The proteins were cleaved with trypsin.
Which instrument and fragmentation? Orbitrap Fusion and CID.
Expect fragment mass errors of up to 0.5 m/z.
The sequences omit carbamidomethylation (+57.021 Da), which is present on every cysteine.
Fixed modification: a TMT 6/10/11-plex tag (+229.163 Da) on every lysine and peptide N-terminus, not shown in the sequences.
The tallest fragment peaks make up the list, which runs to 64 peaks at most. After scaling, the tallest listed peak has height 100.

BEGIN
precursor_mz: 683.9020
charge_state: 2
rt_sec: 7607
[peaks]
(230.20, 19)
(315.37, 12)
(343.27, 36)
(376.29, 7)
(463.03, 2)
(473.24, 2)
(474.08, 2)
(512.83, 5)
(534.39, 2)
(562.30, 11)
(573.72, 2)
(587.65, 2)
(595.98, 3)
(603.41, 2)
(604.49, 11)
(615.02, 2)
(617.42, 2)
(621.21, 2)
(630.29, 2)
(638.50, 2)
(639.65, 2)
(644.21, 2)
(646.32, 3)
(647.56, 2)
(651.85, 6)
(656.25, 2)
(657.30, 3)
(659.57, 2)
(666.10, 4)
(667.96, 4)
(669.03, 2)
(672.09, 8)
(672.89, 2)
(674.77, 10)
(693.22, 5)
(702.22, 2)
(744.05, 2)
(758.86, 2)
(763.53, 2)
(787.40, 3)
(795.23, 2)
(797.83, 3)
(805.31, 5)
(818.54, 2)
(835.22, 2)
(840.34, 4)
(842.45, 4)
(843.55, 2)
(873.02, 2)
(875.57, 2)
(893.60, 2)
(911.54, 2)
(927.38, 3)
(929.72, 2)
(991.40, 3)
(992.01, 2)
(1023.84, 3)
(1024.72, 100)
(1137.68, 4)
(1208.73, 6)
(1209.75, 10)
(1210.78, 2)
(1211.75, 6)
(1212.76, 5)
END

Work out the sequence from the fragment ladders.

Precursor record: m/z 683.9020 | charge 2+ | neutral mass 1365.789 Da.

y series read C-terminus first; origin at water plus a proton (19.018):
y1 376.29: +357.27 = K(+229.16)
y2 562.30: +186.01 = W
y3 693.22: +130.92 = M
y4 840.34: +147.12 = F
y5 927.38: +87.04 = S
y6 1024.72: +97.34 = P
Last y ion to MH+: 342.08 = L/I with the terminal +229.16

b ladder from the N-terminus, baseline proton = 1.007:
b1 343.27: +342.26 = L/I with the terminal +229.16
b? 805.31: +462.04 = a gap, left open
b? 991.40: +186.09 = W
From the final b ion to the whole peptide (MH+ minus water): 357.39 = K(+229.16)

The sequence assigned to this spectrum is LPSFMWK, and its computed mass is 1365.788 Da. The mass differences alone cannot distinguish L from I.

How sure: very strong, 99%
Explained peaks:
  315.37 a1
  343.27 b1
  376.29 y1
  512.83 y6 2+
  562.30 y2
  646.32 a4
  656.25 b4-H2O
  674.77 prec-H2O 2+
  693.22 y3
  787.40 b5-H2O
  805.31 b5
  840.34 y4
  927.38 y5
  991.40 b6
  1024.72 y6